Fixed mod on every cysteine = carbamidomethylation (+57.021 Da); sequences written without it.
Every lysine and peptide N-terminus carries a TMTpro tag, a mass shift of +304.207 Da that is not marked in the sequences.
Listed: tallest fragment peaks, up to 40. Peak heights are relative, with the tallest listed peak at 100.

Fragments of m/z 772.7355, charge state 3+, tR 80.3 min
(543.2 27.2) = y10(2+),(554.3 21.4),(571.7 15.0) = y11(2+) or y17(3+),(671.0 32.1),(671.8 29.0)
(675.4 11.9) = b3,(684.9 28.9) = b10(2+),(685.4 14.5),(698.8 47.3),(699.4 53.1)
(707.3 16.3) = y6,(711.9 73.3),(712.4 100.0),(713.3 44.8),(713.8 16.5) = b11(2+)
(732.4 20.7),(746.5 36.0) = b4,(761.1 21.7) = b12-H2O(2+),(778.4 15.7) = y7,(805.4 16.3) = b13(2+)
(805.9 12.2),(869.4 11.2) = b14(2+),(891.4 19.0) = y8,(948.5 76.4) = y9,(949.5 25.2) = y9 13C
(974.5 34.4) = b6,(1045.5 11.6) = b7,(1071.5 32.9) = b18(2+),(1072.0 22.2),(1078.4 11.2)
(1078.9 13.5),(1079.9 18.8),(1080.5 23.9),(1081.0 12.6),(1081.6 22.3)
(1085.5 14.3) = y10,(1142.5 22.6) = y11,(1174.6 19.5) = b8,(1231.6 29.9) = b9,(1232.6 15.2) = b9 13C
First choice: WIAALDAEGHGLAQTSTDR
Posterior probability: 99%
Other candidates: none
Matched intensity: 47% | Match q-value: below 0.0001 | Precursor neutral mass: 2315.185 Da

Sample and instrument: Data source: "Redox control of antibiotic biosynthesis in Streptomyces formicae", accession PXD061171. Species sampled: Streptomyces formicae. Conditions of this sample: material: whole-cell biomass; medium: SFM agar; time: 5 days growth. The protein sample was treated with trypsin for digestion. Fragmentation was carried out by CID, with Orbitrap Eclipse as the instrument. Fragment m/z values are accurate only to about 0.5.